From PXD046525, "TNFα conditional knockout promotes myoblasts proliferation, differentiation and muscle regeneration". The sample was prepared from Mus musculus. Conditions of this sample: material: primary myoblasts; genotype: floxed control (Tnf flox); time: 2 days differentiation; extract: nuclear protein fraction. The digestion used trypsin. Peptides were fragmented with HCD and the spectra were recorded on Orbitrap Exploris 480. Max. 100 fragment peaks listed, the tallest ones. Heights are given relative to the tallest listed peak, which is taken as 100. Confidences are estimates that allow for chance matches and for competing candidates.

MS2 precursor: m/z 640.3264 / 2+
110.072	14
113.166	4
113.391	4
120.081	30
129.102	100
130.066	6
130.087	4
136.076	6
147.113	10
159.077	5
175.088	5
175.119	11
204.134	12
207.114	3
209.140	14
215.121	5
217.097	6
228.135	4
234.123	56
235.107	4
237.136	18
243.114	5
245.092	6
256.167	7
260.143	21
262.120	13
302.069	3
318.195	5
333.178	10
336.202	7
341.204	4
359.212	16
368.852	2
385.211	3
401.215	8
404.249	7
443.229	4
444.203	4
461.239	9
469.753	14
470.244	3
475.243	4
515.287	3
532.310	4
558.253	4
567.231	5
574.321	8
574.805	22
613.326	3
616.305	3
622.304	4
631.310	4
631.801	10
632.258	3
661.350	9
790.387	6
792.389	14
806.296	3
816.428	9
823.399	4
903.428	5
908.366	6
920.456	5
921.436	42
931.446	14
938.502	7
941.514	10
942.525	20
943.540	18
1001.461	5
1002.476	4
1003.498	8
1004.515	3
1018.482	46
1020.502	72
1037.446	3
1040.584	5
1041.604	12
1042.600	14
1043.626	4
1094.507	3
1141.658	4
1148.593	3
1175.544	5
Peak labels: [(147.113, "y(1)"), (404.249, "y(4)"), (532.310, "y(5)"), (661.350, "y(6)"), (792.389, "y(7)"), (921.436, "y(8)"), (1020.502, "y(9)"), (1148.593, "y(10)"), (574.805, "y(10)++"), (260.143, "b(2)"), (359.212, "b(3)"), (129.102, "y(1)-H2O"), (130.087, "y(1)-NH3"), (515.287, "y(5)-NH3"), (903.428, "y(8)-H2O"), (243.114, "b(2)-NH3"), (341.204, "b(3)-H2O"), (470.244, "b(4)-H2O"), (631.310, "p-H2O++"), (631.801, "p-NH3++")]
Putative IDs:
1. MKVEMEQGLSK (0.99)
Modified residues: none; Theoretical neutral mass: 1278.6312 Da; Error: +5.5 ppm; From protein: Hexokinase-2 (Hk2, O08528); Taxon: Mus musculus; Precursor neutral mass: 1278.638 Da; Order not fixed by the main ion series: G8-S10